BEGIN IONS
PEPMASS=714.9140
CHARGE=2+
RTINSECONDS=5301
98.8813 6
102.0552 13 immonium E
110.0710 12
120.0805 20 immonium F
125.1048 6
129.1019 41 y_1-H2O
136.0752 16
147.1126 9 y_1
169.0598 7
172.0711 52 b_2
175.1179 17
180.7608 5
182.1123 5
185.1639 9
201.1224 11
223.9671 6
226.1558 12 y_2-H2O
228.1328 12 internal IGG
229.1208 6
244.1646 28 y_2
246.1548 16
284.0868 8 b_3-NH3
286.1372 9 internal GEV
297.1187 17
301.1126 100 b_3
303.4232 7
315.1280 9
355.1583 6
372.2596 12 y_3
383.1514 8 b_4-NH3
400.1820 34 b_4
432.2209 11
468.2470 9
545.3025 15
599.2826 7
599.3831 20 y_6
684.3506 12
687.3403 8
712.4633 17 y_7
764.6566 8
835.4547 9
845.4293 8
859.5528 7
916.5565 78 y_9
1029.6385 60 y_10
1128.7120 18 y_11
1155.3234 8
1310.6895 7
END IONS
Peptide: NGEVLGFIGGIKPK, probability 99%
Elemental formula: C66H109N17O18; Error: -0.1 ppm; Backbone bonds with an ion: 9 of 13; Source protein: Glycosyltransferase (BATR1942_15665, A0ABM5M1T8); Species: Bacillus atrophaeus; Order taken from the database: N1-G2, G6-F7, G9-I11

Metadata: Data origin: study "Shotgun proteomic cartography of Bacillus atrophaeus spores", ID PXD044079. Organism(s): Bacillus atrophaeus ATCC 9372. Digestion was done with trypsin. Spectrometer: Q Exactive HF.